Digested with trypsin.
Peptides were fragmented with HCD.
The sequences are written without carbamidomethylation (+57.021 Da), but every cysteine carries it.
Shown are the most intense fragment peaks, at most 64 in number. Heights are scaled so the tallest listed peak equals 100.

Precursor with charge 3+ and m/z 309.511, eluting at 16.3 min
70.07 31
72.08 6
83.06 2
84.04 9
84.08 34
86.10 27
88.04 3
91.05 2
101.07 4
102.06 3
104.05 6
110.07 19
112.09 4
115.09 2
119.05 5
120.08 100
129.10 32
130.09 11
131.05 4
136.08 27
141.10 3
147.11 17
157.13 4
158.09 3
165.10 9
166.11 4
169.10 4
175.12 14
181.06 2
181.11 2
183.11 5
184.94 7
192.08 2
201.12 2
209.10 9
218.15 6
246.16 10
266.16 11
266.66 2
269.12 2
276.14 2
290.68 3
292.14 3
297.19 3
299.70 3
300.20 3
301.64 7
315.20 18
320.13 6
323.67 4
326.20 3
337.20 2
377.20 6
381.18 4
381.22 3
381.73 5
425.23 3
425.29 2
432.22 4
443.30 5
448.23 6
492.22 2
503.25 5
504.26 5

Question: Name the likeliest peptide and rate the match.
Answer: FQAHKPAK (99%)

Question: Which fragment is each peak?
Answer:
70.07: Imm-P
84.04: Imm-Q-NH3
84.08: Imm-K-NH3
101.07: Imm-Q
110.07: Imm-H
120.08: Imm-F
129.10: y1-H2O
130.09: y1-NH3
147.11: y1
201.12: y2-NH3
218.15: y2
276.14: b2
290.68: y5++
297.19: y3-H2O
315.20: y3
326.20: y6++
337.20: int. AHK
425.29: y4-H2O
443.30: y4

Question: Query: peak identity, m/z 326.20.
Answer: Peak m/z 326.20 -> y6++: the last 6 residues (AHKPAK), charge 2+.

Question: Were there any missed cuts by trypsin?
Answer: Zero.

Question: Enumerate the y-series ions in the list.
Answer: y1, y2, y3, y4, y5 and y6.